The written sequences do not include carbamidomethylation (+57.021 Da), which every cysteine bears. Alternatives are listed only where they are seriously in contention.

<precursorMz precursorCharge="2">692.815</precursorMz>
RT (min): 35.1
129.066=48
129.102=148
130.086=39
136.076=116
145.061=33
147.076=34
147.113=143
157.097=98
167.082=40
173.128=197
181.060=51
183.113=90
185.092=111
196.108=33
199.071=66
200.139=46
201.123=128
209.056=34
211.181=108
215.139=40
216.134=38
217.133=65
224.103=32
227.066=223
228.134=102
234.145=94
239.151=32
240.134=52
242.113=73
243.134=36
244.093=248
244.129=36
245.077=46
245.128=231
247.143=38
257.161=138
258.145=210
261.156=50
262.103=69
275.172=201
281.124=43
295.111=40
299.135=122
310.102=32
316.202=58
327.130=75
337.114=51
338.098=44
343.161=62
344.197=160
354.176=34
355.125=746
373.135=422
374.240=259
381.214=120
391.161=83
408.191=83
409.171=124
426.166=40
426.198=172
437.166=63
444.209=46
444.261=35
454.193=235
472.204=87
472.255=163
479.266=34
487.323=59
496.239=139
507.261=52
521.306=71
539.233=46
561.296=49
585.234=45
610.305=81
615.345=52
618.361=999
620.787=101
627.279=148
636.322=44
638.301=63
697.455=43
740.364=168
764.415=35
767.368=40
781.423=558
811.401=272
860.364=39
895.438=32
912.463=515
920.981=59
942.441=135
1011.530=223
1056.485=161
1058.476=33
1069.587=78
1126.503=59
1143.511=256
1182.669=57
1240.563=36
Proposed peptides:
1) GSPSNMALMDFSK - 0.99
Molecular formula: C58H93N15O20S2
Intensity explained: 18%
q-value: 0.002
Protein: Hypothetical lipoprotein (Fjoh_0823, A5FLQ8)
Termini: one end was not made by the enzyme
Interpreted peaks:
129.10  y1-H2O
130.09  y1-NH3
145.06  b2
147.11  y1
216.13  y2-H2O
224.10  b3-H2O
234.15  y2
242.11  b3
381.21  y3
496.24  y4
620.79  y11++
627.28  y5
740.36  y6
811.40  y7
942.44  y8
1056.49  y9
1143.51  y10
1240.56  y11

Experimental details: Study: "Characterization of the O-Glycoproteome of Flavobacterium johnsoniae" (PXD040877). The material is from Flavobacterium johnsoniae UW101. Experimental condition: strain: UW101; extract: SDS-PAGE gel bands, trypsin digest. Enzyme used for proteolysis: trypsin. Source instrument: Orbitrap Fusion Lumos.